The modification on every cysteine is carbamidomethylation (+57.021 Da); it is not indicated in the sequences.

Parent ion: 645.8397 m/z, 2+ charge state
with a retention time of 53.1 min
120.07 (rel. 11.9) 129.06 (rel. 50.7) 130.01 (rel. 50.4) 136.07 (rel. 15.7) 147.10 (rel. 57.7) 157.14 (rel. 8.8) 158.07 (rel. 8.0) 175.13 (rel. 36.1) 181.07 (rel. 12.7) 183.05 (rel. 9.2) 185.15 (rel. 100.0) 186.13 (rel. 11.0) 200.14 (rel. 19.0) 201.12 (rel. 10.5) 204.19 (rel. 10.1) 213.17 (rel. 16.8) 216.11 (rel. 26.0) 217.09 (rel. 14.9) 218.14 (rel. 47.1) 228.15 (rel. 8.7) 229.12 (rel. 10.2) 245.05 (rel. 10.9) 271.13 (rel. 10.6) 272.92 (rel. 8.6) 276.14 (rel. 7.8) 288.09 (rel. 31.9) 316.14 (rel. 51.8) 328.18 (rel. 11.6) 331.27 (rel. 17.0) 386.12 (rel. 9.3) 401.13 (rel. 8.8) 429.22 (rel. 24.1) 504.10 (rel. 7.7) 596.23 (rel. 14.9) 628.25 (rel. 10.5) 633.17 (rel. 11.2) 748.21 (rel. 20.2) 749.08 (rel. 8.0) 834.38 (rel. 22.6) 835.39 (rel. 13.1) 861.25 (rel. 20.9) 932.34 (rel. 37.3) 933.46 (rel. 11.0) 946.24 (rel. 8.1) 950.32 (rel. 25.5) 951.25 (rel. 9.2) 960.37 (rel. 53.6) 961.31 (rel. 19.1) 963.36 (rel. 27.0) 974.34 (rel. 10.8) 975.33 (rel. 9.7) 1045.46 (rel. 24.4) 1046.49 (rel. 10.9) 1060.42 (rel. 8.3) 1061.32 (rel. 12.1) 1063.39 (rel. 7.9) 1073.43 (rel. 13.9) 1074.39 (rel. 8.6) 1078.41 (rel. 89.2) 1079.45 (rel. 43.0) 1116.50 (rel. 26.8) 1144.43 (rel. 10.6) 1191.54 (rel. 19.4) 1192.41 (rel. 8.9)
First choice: VIDEMRSELAK
How sure: 99%
Other candidates: -
Molecular formula: C54H95N15O19S
Precursor mass error: -0.1 ppm
Explained intensity: 55%
Backbone bonds with an ion: 7 of 10
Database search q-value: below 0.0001
Protein match: Ribulose-phosphate 3-epimerase (rpe, P0AG09)
Order taken from the database: M5-E8
Explained peaks:
120.07 (rel. 11.9)(?) 129.06 (rel. 50.7)(y1-H2O+) 130.01 (rel. 50.4)(?) 136.07 (rel. 15.7)(?) 147.10 (rel. 57.7)(y1+) 157.14 (rel. 8.8)(?) 158.07 (rel. 8.0)(?) 175.13 (rel. 36.1)(?) 181.07 (rel. 12.7)(?) 183.05 (rel. 9.2)(?) 185.15 (rel. 100.0)(a2+) 186.13 (rel. 11.0)(?) 200.14 (rel. 19.0)(y2-H2O+) 201.12 (rel. 10.5)(?) 204.19 (rel. 10.1)(?) 213.17 (rel. 16.8)(b2+) 216.11 (rel. 26.0)(?) 217.09 (rel. 14.9)(?) 218.14 (rel. 47.1)(y2+) 228.15 (rel. 8.7)(?) 229.12 (rel. 10.2)(?) 245.05 (rel. 10.9)(?) 271.13 (rel. 10.6)(?) 272.92 (rel. 8.6)(?) 276.14 (rel. 7.8)(?) 288.09 (rel. 31.9)(?) 316.14 (rel. 51.8)(?) 328.18 (rel. 11.6)(b3+) 331.27 (rel. 17.0)(y3+) 386.12 (rel. 9.3)(?) 401.13 (rel. 8.8)(?) 429.22 (rel. 24.1)(a4+) 504.10 (rel. 7.7)(?) 596.23 (rel. 14.9)(y10++) 628.25 (rel. 10.5)(?) 633.17 (rel. 11.2)(?) 748.21 (rel. 20.2)(?) 749.08 (rel. 8.0)(?) 834.38 (rel. 22.6)(y7+) 835.39 (rel. 13.1)(y7+ isotope) 861.25 (rel. 20.9)(?) 932.34 (rel. 37.3)(?) 933.46 (rel. 11.0)(?) 946.24 (rel. 8.1)(?) 950.32 (rel. 25.5)(?) 951.25 (rel. 9.2)(?) 960.37 (rel. 53.6)(b8+) 961.31 (rel. 19.1)(b8+ isotope) 963.36 (rel. 27.0)(y8+) 974.34 (rel. 10.8)(?) 975.33 (rel. 9.7)(?) 1045.46 (rel. 24.4)(a9+) 1046.49 (rel. 10.9)(?) 1060.42 (rel. 8.3)(y9-H2O+) 1061.32 (rel. 12.1)(?) 1063.39 (rel. 7.9)(?) 1073.43 (rel. 13.9)(b9+) 1074.39 (rel. 8.6)(b9+ isotope) 1078.41 (rel. 89.2)(y9+) 1079.45 (rel. 43.0)(y9+ isotope) 1116.50 (rel. 26.8)(a10+) 1144.43 (rel. 10.6)(b10+) 1191.54 (rel. 19.4)(y10+) 1192.41 (rel. 8.9)(y10+ isotope)

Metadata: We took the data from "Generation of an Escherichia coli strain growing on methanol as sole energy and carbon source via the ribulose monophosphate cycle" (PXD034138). The biological source of the sample is Escherichia coli. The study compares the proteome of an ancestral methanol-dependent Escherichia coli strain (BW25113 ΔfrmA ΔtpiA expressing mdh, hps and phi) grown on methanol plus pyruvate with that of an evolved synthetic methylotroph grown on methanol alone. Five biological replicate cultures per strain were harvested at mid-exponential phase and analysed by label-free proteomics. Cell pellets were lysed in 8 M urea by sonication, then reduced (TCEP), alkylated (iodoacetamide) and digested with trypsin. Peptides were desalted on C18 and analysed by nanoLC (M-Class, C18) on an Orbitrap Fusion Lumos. Proteolytic enzyme: trypsin. The instrument in this experiment was Orbitrap Fusion Lumos. Fragment masses are of low resolution, good to about 0.5 m/z.